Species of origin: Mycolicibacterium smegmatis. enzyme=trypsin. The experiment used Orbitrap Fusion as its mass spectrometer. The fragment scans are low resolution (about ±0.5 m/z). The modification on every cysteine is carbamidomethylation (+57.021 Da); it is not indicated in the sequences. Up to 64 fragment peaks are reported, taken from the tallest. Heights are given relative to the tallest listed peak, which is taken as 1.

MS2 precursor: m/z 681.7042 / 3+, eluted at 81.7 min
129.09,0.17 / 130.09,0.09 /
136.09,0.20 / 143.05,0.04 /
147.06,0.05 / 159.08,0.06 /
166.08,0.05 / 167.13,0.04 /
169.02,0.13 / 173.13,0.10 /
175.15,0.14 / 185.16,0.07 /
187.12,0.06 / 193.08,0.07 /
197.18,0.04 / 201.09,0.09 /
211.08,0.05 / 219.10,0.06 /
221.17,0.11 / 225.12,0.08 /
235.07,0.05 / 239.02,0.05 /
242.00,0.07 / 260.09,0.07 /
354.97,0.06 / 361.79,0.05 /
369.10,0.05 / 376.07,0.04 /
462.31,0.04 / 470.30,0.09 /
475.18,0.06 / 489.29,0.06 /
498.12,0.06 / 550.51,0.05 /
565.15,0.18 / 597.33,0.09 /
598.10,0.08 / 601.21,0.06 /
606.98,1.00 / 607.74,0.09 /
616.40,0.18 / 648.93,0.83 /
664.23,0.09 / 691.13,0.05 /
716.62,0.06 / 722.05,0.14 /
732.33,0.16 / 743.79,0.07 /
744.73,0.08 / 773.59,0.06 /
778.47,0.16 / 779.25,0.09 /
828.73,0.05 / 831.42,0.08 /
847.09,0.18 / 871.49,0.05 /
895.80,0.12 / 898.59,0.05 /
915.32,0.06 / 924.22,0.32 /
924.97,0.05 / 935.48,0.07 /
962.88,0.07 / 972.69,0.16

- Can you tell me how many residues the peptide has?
  Number of residues: 19.

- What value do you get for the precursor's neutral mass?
  The neutral mass is 2042.091 Da, from (m/z − 1.00728) × 3.

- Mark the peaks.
  175.15 y1
550.51 y10++
606.98 y11++
722.05 y13++
778.47 y14++
847.09 y15++
565.15 y15+++
895.80 y16++
597.33 y16+++
924.22 y17++
616.40 y17+++
972.69 y18++
648.93 y18+++
197.18 b2
601.21 b6
831.42 b8
470.30 b5-H2O
169.02 a2

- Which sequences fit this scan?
  VPGPHLDDLRDELAGAVLR - 99%

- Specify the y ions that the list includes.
  y1, y10, y11, y13, y14, y15, y16, y17 and y18.

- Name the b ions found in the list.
  b2, b6 and b8.

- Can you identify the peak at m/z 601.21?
  m/z 601.21 = b6; the first 6 residues (VPGPHL), charge 1+.